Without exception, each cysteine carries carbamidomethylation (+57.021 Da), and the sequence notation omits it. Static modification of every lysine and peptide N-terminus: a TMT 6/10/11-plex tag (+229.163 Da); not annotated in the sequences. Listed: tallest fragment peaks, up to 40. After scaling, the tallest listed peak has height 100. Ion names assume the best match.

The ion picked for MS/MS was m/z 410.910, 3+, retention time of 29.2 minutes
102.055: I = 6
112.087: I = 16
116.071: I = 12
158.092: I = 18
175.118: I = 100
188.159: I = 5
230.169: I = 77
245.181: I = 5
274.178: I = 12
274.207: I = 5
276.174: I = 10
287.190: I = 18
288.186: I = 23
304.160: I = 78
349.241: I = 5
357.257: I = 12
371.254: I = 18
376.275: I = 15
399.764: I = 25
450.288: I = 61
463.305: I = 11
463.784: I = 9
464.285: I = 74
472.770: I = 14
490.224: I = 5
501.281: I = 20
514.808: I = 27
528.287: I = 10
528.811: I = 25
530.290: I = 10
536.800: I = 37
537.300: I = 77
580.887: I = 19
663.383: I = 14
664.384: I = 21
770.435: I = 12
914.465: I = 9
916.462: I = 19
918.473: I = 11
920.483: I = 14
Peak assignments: y1 +R at 175.118, y2 +E at 304.160, y4 +GE at 490.224, y6^2 +PK at 472.770, b1 +G at 287.190, b3^2 +PK at 371.254, b4^2 +G at 399.764, b5^2 +E at 464.285, b6^2 +E at 528.811, y1-NH3 at 158.092, E immonium at 102.055, R-NH3 immonium at 112.087, tag ion at 230.169
Top hit: GPKGEER
Est. probability: 95%
Modifications: only the fixed ones
Formula: C47[13C]8H93N13[15N]2O16
Matched intensity: 50%
Backbone bonds with an ion: 5 of 6
Measured neutral mass: 1229.708 Da
Stretches of unproven order: P2-K3

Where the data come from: Source species: Mus musculus. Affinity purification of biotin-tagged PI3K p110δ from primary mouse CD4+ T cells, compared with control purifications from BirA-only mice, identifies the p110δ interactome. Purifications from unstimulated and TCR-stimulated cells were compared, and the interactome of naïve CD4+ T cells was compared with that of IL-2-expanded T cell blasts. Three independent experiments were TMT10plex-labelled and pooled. The sample: material: CD4+ T cell blasts; extract: streptavidin affinity purification; mixed: p110δ-AviTag vs control pull-down, unstimulated vs TCR-stimulated. Peptides were produced with trypsin as the protease. Instrument and fragmentation method: Q Exactive Plus, HCD.